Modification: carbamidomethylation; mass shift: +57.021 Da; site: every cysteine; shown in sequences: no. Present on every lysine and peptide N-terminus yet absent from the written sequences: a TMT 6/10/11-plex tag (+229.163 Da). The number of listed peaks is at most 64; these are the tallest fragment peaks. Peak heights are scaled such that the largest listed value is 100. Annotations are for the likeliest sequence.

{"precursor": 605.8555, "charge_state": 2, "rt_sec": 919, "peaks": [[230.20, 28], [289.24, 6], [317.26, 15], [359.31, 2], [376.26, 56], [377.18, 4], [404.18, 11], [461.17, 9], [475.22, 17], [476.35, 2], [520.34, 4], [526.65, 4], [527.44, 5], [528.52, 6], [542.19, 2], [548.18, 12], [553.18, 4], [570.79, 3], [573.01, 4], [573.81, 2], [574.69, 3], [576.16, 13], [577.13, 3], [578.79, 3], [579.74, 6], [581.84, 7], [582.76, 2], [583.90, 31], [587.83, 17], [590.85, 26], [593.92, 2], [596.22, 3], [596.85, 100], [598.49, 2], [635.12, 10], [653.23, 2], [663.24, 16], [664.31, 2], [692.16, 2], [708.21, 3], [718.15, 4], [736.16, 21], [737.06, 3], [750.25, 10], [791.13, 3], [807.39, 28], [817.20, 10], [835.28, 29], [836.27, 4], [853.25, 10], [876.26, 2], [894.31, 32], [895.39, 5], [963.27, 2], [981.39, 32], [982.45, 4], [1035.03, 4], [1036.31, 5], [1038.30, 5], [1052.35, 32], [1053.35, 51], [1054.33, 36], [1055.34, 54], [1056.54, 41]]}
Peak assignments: b1 at 317.26, y1 or a2 at 376.26, b2 at 404.18, b3 at 461.17, y2 at 475.22, y2 M+1 at 476.35, b4 at 548.18, y3 at 576.16, y3 M+1 at 577.13, precursor-H2O++ at 596.85, b5 at 635.12, y4 at 663.24, y4 M+1 at 664.31, a6 at 708.21, b6-H2O at 718.15, b6 at 736.16, b6 M+1 at 737.06, y5 at 750.25, y6 at 807.39, b7-H2O at 817.20, b7 at 835.28, b7 M+1 at 836.27, y7-H2O at 876.26, y7 at 894.31, y7 M+1 at 895.39
Match: SSGSSTVK (99%)
Molecular formula: C45[13C]8H93N11[15N]2O18 | Precursor mass error: -0.5 ppm | Bonds covered: 7 of 7 | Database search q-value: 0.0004 | Species: Mus musculus | Precursor neutral mass: 1209.696 Da

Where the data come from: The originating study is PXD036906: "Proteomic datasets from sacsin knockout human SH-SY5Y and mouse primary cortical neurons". This sample is of Mus musculus origin. The proteins had been digested by trypsin. Fragmentation = CID. Low-resolution MS/MS; allow 0.5 m/z on fragment masses.